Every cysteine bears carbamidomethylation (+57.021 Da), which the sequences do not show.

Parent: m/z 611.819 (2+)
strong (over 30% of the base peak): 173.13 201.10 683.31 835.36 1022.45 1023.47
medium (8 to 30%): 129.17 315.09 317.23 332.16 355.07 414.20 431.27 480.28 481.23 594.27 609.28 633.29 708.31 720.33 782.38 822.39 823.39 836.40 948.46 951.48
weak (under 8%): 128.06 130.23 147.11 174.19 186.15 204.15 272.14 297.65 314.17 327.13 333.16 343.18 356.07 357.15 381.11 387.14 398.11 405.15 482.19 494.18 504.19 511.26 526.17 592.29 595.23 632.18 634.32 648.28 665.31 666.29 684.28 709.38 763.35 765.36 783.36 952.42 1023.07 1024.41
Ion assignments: a2 at 173.13, y9 at 1022.45, b2 at 201.10, y4 at 480.28, y5 at 609.28, y7 at 822.39, y3 at 317.23, y6 at 708.31, y8 at 951.48, y7 isotope at 823.39, y4 isotope at 481.23, y1-H2O at 129.17, b3 at 272.14, y1 at 147.11, y8 isotope at 952.42, y6 isotope at 709.38, y5-NH3 at 592.29
Candidate sequences:
1) TVAENVEYGLK (0.98)
PTMs: none | Intensity explained: 47% | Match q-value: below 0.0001 | From protein: Glycine betaine/L-proline ABC transporter, ATPase subunit (Tery_4109, Q10XA7) | Position in protein: 132-142 | Organism: Trichodesmium erythraeum | Precursor neutral mass: 1221.623 Da | Order not shown by the fragments: T1-V2, G9-L10

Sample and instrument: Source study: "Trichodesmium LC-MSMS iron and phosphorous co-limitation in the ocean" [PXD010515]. This sample is of Trichodesmium erythraeum IMS101 origin. Conditions of this sample: strain: IMS101. Digest: trypsin. The instrument in this experiment was Orbitrap Fusion. Fragment masses are of low resolution, good to about 0.5 m/z.